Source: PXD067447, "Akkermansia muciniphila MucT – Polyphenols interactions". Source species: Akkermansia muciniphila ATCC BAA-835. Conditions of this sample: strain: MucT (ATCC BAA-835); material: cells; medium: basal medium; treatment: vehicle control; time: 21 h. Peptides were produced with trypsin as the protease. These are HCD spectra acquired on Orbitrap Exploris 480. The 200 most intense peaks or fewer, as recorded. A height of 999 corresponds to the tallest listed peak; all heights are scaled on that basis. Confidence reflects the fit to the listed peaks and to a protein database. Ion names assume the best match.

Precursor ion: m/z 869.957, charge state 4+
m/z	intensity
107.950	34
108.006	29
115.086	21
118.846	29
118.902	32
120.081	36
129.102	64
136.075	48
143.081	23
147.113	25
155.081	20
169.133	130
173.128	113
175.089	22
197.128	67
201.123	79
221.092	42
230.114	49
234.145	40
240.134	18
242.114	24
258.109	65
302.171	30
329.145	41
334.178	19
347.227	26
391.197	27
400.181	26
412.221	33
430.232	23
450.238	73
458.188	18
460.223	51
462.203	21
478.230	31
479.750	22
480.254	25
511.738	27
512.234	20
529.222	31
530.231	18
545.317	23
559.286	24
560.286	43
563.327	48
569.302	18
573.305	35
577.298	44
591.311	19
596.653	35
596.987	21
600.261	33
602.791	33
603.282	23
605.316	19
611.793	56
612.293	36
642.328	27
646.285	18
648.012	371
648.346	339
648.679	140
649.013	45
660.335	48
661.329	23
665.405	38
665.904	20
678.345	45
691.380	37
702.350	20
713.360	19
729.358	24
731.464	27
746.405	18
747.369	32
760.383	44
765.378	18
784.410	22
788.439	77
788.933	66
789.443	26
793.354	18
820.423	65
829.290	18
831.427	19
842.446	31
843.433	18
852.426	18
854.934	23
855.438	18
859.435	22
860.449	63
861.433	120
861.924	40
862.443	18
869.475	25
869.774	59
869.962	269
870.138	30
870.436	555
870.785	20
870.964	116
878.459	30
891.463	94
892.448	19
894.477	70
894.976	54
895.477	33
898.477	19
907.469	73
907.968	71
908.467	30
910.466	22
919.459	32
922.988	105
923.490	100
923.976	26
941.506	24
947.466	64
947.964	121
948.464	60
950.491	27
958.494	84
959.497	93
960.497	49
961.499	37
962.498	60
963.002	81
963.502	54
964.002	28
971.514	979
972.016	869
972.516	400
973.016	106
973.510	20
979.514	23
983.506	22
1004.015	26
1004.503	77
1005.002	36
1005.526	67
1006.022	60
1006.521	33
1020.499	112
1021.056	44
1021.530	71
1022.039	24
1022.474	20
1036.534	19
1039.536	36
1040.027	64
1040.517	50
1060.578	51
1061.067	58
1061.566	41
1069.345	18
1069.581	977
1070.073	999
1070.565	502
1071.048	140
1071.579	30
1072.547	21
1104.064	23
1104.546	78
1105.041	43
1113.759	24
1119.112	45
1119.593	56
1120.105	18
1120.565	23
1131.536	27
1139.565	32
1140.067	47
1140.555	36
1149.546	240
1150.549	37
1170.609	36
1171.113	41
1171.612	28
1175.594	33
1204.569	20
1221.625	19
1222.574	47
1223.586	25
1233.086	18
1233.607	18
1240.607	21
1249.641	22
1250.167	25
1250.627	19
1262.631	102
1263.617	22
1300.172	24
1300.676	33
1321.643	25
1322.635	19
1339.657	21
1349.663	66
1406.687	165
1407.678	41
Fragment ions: 147.113 -> y1, 665.405 -> y11++, 788.439 -> y13++, 894.477 -> y15++, 596.653 -> y15+++, 922.988 -> y16++, 971.514 -> y17++, 648.012 -> y17+++, 1021.056 -> y18++, 1069.581 -> y19++, 1119.112 -> y20++, 746.405 -> y20+++, 1170.609 -> y21++, 1249.641 -> y23++, 1300.172 -> y24++, 201.123 -> b2, 302.171 -> b3, 430.232 -> b4, 577.298 -> b5, 678.345 -> b6, 765.378 -> b7, 878.459 -> b8, 979.514 -> b9, 1036.534 -> b10, 1339.657 -> b13, 129.102 -> y1-H2O, 963.002 -> y17-NH3++, 1060.578 -> y19-H2O++, 1061.067 -> y19-NH3++, 412.221 -> b4-H2O, 559.286 -> b5-H2O, 660.335 -> b6-H2O, 747.369 -> b7-H2O, 860.449 -> b8-H2O, 861.433 -> b8-NH3, 1222.574 -> b12-H2O, 1321.643 -> b13-H2O, 173.128 -> a2, 155.081 -> PG internal, 169.133 -> VP-CO internal, 197.128 -> VP internal, 230.114 -> TQ internal, 120.081 -> imm F, 596.987 -> y15+++ M+1, 648.346 -> y17+++ M+1, 648.679 -> y17+++ M+2, 649.013 -> y17+++ M+3, 665.904 -> y11++ M+1, 862.443 -> b8-NH3 M+1, 894.976 -> y15++ M+1, 895.477 -> y15++ M+2, 923.490 -> y16++ M+1, 963.502 -> y17-NH3++ M+1, 964.002 -> y17-NH3++ M+2, 972.016 -> y17++ M+1, 972.516 -> y17++ M+2, 973.016 -> y17++ M+3, 1061.566 -> y19-NH3++ M+1, 1070.073 -> y19++ M+1, 1171.113 -> y21++ M+1, 1171.612 -> y21++ M+2, 1223.586 -> b12-H2O M+1, 1300.676 -> y24++ M+1
Best match: SLTQFTSITGTCVPVPGPDMDTDRIIPARFLK
Confidence in the match: 99%
Runners-up: -
Mods: none; Elemental formula: C154H250N40O47S2; Bonds covered: 19 of 31; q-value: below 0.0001; From protein: 3-isopropylmalate dehydratase (Amuc_0667, B2UPW9); Precursor neutral mass: 3475.799 Da
Further peaks fit a co-eluting peptide: YGIGSIEEAEQLCLSK, 2+, precursor 870.43. Ions: 221.092 -> b2, 234.145 -> y2, 334.178 -> b3, 347.227 -> y3, 391.197 -> b4, 450.238 -> y4, 478.230 -> b5, 591.311 -> b6, 691.380 -> y6, 820.423 -> y7, 891.463 -> y8, 1020.499 -> y9, 1149.546 -> y10, 1262.631 -> y11, 1349.663 -> y12, 1406.687 -> y13